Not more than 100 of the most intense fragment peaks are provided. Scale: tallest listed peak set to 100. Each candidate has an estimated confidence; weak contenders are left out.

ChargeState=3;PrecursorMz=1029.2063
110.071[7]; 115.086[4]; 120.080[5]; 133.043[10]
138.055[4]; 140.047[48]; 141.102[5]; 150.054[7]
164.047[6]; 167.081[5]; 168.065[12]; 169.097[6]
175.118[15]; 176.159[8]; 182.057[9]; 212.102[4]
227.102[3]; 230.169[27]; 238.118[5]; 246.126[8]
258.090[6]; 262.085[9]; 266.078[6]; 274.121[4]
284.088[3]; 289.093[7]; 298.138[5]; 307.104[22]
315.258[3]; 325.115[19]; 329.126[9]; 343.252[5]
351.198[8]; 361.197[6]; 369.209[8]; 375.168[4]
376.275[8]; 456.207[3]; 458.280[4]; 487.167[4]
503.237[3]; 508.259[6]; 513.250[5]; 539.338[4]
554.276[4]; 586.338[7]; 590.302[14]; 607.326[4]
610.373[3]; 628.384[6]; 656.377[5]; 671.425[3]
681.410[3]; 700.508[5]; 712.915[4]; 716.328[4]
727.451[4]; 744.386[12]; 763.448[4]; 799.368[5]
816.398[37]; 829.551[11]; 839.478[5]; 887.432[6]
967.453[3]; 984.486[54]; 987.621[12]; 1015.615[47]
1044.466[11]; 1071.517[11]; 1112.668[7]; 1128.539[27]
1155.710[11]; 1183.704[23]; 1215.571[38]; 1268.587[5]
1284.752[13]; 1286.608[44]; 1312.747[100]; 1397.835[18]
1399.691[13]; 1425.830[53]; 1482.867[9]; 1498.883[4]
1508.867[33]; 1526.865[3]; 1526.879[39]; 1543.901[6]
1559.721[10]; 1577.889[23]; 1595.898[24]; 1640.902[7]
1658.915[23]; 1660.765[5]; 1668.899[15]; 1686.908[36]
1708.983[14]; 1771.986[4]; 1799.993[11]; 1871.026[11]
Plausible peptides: {"[TMT6plex]-IK[TMT6plex]EGEPAELTC[Carbamidomethyl]IASGSPAPETQWR": "very high"}
Molecular formula: C129[13C]8H219N33[15N]2O43S
Bonds covered: 20 of 23
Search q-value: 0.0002
Neutral mass: 3084.597 Da
Residues the ladder does not order: G4-E5, P19-E20, T21-Q22
Peak identities: 133.04 = immonium C(cam), 141.10 = int(PA-CO), 169.10 = int(PA), 175.12 = y1, 227.10 = int(EP), 230.17 = tag ion, 246.13 = int(C[Carbamidomethyl]I-CO), 262.09 = int(TC[Carbamidomethyl]), 274.12 = int(C[Carbamidomethyl]I), 298.14 = int(EPA), 315.26 = a1, 343.25 = b1, 361.20 = y2, 375.17 = int(LTC[Carbamidomethyl]), 456.21 = int(PETQ), 590.30 = y4, 700.51 = b2, 799.37 = y6-NH3, 816.40 = y6, 829.55 = b3, 887.43 = y7, 967.45 = y8-NH3, 984.49 = y8, 987.62 = a5, 1015.62 = b5, 1071.52 = y9, 1112.67 = b6, 1128.54 = y10, 1155.71 = a7, 1183.70 = b7, 1215.57 = y11, 1268.59 = y12-H2O, 1284.75 = a8, 1286.61 = y12, 1312.75 = b8, 1397.84 = a9, 1399.69 = y13, 1425.83 = b9, 1498.88 = a10, 1508.87 = b10-H2O, 1526.88 = b10, 1559.72 = y14, 1658.92 = a11, 1660.77 = y15, 1668.90 = b11-H2O, 1686.91 = b11, 1771.99 = a12, 1799.99 = b12, 1871.03 = b13

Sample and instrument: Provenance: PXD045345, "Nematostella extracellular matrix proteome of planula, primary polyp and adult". Sample origin: Nematostella vectensis. Recorded for this sample: material: decellularized mesoglea (extracellular matrix). enzyme=trypsin. MS instrument: Q Exactive.